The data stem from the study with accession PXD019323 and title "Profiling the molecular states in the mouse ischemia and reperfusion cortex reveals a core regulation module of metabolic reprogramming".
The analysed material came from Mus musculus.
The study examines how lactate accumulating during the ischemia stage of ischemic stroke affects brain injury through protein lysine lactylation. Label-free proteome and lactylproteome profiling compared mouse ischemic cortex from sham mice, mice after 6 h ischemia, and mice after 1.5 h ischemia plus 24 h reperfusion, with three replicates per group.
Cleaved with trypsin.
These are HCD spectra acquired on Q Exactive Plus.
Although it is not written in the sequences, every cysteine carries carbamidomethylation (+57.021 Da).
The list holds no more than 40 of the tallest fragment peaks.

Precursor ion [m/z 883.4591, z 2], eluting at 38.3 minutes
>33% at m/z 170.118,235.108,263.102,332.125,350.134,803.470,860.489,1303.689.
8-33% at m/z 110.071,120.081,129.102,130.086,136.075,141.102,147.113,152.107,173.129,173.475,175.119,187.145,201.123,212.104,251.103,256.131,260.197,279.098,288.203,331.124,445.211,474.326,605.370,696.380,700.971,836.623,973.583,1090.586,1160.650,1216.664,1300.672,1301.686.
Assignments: 147.11 is y1, 260.20 is y2, 474.33 is y3, 605.37 is y4, 803.47 is y6, 860.49 is y7, 973.58 is y8, 1216.66 is y11, 1303.69 is y12, 263.10 is b2, 350.13 is b3, 129.10 is y1-18, 130.09 is y1-17, 332.13 is b3-18, 445.21 is b4-18, 235.11 is a2, 173.13 is internal-SI-28, 201.12 is internal-SI, 256.13 is internal-GPT, 331.12 is internal-SGGE, 120.08 is immonium F
Matches:
1. DFSISGGELGPTMK[+86.0368]LK (90%)
Modifications: hydroxyisobutyrylation on K14
Chemical formula: C78H128N18O26S
Mass error: +3.9 ppm
Precursor neutral mass: 1764.904 Da
Residues the ladder does not order: D1-F2, G6-E8, P11-T12